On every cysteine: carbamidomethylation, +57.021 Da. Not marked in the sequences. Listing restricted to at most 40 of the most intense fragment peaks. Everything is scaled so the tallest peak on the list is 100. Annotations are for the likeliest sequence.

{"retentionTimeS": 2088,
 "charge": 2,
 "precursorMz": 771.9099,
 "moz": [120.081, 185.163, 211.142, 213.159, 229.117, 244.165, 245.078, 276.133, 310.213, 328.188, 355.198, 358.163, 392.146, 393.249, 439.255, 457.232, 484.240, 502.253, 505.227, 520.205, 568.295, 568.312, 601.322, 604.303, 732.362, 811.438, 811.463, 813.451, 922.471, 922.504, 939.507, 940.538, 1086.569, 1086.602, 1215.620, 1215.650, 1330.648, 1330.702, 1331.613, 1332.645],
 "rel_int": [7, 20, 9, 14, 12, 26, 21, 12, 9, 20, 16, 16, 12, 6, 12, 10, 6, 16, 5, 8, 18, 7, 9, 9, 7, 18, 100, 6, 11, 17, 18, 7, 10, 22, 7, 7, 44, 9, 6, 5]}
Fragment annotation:
120.081: immonium F
185.163: a2
213.159: b2
229.117: int LD
244.165: y2
245.078: int DE
276.133: int FQ
310.213: int PLV
328.188: b3
355.198: y3-H2O
358.163: int LDE
392.146: int DEF
439.255: int PLVE
457.232: b4
484.240: y4-H2O
502.253: y4
505.227: int LDEF
520.205: int DEFQ
601.322: y5
604.303: b5
732.362: b6
811.463: y7
922.504: y8-NH3
939.507: y8
1086.569: y9
1215.620: y10
1330.648: y11
Match: VLDEFQPLVEEPK (0.99)
Mods: none | Elemental formula: C71H111N15O23 | Monoisotopic mass: 1541.7977 Da | Precursor mass error: +4.9 ppm | Measured neutral mass: 1541.805 Da

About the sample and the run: The sample derives from Schistosoma haematobium. Recorded for this sample: strain: Egyptian strain. The peptides come from proteins digested with trypsin. The instrument was TripleTOF 5600.